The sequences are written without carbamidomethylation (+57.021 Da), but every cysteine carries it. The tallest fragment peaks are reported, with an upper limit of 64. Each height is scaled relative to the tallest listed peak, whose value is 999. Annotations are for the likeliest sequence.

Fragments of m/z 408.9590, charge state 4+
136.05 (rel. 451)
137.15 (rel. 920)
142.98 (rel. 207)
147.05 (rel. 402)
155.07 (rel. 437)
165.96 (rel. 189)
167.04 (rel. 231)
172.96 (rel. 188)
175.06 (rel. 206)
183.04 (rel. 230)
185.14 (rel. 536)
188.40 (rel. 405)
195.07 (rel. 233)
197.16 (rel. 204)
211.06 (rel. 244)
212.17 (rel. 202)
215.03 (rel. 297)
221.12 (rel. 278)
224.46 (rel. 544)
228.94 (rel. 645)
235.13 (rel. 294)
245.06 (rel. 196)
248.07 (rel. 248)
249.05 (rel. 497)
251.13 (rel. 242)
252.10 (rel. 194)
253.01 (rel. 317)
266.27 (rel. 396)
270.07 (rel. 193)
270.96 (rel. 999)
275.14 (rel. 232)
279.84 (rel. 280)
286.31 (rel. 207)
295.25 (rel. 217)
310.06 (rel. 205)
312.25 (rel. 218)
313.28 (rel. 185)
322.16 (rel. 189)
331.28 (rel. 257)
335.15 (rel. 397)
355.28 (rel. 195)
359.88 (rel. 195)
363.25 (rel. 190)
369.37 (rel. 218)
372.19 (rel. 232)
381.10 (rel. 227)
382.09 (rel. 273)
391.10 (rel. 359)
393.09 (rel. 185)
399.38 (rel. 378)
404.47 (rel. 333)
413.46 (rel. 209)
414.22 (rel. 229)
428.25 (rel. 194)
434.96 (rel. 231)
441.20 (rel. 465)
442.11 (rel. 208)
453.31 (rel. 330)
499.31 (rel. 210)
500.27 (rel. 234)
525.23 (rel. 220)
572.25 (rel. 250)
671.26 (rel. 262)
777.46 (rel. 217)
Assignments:
y1 +K(+8.01): 155.07
y3 +PM(+15.99): 399.38
y4 +T: 500.27
b3 +K(+8.01)GH: 331.28
y1-H2O: 137.15
b4-H2O: 428.25
b5-H2O: 499.31
Candidate sequences:
1. K(+8.01)GHDAGDHPPITPM(+15.99)K(+8.01), probability 98%
Mods: a heavy SILAC label on K1, oxidation on M14 and a heavy SILAC label on K15
Formula: C57[13C]12H109N17[15N]4O22S
Precursor mass error: +0.5 ppm
Explained intensity: 14%
Cleavages seen: 4 of 14
Protein's organism: Homo sapiens
Stretches of unproven order: K1-H3, D4-I11, P13-M14

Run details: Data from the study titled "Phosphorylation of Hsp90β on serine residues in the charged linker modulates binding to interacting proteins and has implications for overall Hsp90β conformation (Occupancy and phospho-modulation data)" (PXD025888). Sample source (organism): Homo sapiens. MS used: Orbitrap Fusion. Low-resolution MS/MS; allow 0.5 m/z on fragment masses.